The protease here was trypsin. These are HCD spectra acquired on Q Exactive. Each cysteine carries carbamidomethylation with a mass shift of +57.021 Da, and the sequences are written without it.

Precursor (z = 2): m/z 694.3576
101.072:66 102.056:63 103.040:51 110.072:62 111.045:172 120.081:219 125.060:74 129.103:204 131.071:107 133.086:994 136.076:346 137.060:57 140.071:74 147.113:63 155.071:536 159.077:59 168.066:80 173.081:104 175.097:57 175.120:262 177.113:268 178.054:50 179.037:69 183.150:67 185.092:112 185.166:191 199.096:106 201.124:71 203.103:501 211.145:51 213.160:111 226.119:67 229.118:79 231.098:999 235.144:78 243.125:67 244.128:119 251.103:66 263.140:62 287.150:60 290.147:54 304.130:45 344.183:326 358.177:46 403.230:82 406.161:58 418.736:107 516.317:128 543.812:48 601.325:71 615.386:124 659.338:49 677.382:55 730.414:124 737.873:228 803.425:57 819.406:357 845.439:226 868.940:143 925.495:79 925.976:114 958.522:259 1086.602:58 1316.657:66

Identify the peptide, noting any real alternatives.
- ADDKLDDVILDR | 99%

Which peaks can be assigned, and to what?
y1 175.120 | y2 290.147 | y3 403.230 | y4 516.317 | y5 615.386 | y6 730.414 | y7 845.439 | y8 958.522 | y9 2+ 543.812 | y10 2+ 601.325 | y11 1316.657 | a2 159.077

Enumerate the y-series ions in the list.
y1, y2, y3, y4, y5, y6, y7, y8, y9, y10 and y11.